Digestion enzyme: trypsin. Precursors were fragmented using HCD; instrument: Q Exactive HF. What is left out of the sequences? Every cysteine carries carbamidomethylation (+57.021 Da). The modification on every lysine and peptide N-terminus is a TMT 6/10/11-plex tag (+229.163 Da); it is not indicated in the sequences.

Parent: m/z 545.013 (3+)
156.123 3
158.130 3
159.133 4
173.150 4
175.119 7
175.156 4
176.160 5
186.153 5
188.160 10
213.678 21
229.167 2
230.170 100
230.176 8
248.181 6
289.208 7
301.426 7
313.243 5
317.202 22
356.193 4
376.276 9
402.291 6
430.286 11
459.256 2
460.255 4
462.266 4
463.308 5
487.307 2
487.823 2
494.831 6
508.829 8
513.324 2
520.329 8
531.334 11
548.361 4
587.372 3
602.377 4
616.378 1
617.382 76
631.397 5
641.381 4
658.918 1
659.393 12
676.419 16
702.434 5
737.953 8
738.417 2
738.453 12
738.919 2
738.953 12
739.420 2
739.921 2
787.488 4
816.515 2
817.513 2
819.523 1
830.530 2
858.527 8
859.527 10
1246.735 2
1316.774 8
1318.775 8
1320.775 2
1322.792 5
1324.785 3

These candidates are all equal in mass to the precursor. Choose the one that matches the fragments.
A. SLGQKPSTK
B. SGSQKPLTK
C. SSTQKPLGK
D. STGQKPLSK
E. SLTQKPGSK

Final answer: E, SLTQKPGSK. Compare the matched b and y ions: 6 for A, 3 for B, 3 for C, 4 for D and 12 for E.

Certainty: 99%
Annotation: intact tag 230.170, y4 617.382, b1 317.202, b4 659.393, b3 531.334, b2 430.286, y1 376.276, y3 520.329, b5^2 508.829, a1 289.208, a2 402.291, a4 631.397, y2 463.308, y7^2 602.377, b4-H2O 641.381, TQK internal 587.372, b3-H2O 513.324, y5^2 487.823, y8^2 658.918